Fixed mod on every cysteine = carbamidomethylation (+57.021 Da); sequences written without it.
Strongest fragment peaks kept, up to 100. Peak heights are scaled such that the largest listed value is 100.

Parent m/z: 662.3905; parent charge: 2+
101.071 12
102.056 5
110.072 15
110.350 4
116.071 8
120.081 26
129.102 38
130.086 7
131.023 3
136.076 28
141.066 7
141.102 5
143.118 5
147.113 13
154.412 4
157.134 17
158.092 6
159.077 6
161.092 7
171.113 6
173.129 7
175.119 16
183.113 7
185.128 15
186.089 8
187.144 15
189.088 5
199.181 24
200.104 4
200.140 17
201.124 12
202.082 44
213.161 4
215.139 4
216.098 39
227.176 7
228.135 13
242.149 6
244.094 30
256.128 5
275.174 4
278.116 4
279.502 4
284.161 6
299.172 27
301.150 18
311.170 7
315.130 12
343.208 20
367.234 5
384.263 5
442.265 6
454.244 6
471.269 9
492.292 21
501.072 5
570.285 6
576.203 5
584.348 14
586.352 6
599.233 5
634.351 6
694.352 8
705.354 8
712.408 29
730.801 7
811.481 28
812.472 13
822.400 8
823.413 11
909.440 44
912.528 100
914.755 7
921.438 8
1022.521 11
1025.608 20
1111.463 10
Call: ALNITVQLQPAR (99%)
Monoisotopic mass: 1322.7670 Da
Matched intensity: 32%
Bonds covered: 9 of 11
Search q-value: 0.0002
Stretches of unproven order: A1-L2, P10-A11
Fragment assignments: 912.53 -> y8, 712.41 -> y6, 811.48 -> y7, 299.17 -> b3, 343.21 -> y3, 1025.61 -> y9, 157.13 -> a2, 175.12 -> y1, 185.13 -> b2, 584.35 -> y5, 101.07 -> Imm-Q, 471.27 -> y4, 442.27 -> int. LNIT, 454.24 -> y4-NH3, 158.09 -> y1-NH3

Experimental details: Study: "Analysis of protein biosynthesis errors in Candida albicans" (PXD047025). The origin of the sample is Candida albicans. Conditions of this sample: strain: T0; genotype: wild type; material: cells; medium: YPD; time: exponential phase (OD 1.0-1.5). Protein cleavage by trypsin. Run on Q Exactive.